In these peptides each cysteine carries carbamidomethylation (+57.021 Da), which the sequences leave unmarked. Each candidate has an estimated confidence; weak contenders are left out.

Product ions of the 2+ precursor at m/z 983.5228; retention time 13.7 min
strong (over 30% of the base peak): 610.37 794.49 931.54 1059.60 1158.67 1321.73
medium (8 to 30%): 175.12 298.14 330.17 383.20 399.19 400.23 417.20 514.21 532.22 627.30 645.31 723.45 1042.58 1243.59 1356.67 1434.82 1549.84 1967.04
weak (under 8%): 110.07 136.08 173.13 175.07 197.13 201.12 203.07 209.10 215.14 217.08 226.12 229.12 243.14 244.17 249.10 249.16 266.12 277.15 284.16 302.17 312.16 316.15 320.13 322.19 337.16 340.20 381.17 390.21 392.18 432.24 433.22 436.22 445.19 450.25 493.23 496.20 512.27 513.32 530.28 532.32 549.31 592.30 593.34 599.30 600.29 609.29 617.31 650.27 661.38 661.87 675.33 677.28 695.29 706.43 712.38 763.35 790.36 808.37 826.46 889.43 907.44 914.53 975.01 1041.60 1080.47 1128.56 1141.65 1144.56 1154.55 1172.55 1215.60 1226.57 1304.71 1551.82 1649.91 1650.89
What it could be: {"DSLTDLYVQHAIPLPQR": "near certain"}
Calculated monoisotopic mass: 1965.0320 Da
Neutral mass: 1965.031 Da
Stretches of unproven order: D1-S2, P13-L14, P15-Q16
Peak identities: y5+ (610.37), y8+ (931.54), y9+ (1059.60), y10+ (1158.67), y11+ (1321.73), y7+ (794.49), y6+ (723.45), y3+ (400.23), y3-NH3+ (383.20), b3-H2O+ (298.14), y12+ (1434.82), b11+ (1243.59), b5-H2O+ (514.21), y9-NH3+ (1042.58), b6+ (645.31), b5+ (532.22), y13+ (1549.84), y1+ (175.12), internal LTD (330.17), b4-H2O+ (399.19), b6-H2O+ (627.30), b12+ (1356.67), b4+ (417.20), b7+ (808.37), b3+ (316.15), y14+ (1650.89), y5-NH3+ (593.34), b10+ (1172.55), b7-H2O+ (790.36), b2+ (203.07), internal LTD-H2O (312.16), b8+ (907.44), internal SLT (302.17), internal PQ (226.12), a6+ (617.31), internal QHA (337.16), internal DLY (392.18), a10+ (1144.56), imm. Y (136.08), b8-H2O+ (889.43), internal HAI (322.19), internal LY (277.15), internal HA (209.10), y11-NH3+ (1304.71), internal SL (201.12), internal TD (217.08), a11+ (1215.60), a2+ (175.07), internal QHAI (450.25), imm. H (110.07), internal QH (266.12), internal TDLY (493.23), b11-NH3+ (1226.57), internal SL-CO (173.13), internal LT (215.14), y6-NH3+ (706.43), internal SLT-H2O (284.16), b10-H2O+ (1154.55), y10-NH3+ (1141.65), internal DL (229.12), internal LY-CO (249.16), prec-NH3++ (975.01), internal LT-H2O (197.13)

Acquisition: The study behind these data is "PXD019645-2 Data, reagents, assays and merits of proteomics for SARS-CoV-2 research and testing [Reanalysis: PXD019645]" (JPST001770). Protease for the digest: trypsin. Analysis was carried out on Orbitrap Fusion Lumos.